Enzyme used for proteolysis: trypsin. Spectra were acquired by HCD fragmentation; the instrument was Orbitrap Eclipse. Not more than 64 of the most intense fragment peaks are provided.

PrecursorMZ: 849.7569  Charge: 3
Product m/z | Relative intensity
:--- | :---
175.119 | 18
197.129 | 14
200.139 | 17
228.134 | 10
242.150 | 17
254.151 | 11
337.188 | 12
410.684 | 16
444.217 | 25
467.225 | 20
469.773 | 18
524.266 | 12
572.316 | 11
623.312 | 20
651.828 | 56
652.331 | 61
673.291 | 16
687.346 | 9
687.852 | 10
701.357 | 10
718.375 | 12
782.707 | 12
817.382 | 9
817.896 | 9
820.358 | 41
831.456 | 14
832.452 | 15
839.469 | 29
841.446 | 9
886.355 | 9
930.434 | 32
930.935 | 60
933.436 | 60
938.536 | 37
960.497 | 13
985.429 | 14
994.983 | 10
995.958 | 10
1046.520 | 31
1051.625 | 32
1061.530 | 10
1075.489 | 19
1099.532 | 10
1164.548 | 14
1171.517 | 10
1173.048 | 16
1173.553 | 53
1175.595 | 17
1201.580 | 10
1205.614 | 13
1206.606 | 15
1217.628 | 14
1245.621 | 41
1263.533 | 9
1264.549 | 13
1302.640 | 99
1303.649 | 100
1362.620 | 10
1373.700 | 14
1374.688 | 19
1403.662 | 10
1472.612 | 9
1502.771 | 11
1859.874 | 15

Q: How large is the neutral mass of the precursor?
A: 2546.249 Da, from (m/z − 1.00728) × 3.

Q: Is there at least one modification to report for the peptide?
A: No modifications to list.

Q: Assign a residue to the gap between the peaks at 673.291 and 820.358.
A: Taking the difference yields 147.067, in agreement with phenylalanine (F), residue mass 147.068.

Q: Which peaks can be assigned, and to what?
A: 175.119 y_1, 410.684 b_7(2+), 467.225 b_8(2+), 623.312 b_11(2+), 651.828 y_12(2+), 652.331 y_12(2+) M+1, 673.291 b_6, 687.346 y_13(2+), 687.852 y_13(2+) M+1, 701.357 y_6-NH3, 718.375 y_6, 820.358 b_7, 831.456 y_7, 832.452 y_7 M+1, 933.436 b_8, 960.497 y_8, 1046.520 b_9, 1061.530 y_9, 1205.614 y_11, 1217.628 a_11, 1245.621 b_11, 1302.640 y_12, 1303.649 y_12 M+1, 1373.700 y_13

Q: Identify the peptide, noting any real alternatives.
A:
* RGDESQFLLQAPGSTELEELTAR (0.99)

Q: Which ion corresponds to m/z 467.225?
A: It is b_8(2+) at m/z 467.225: the first 8 residues (RGDESQFL), charge 2+.

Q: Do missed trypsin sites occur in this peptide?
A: The sequence shows 1: after R1.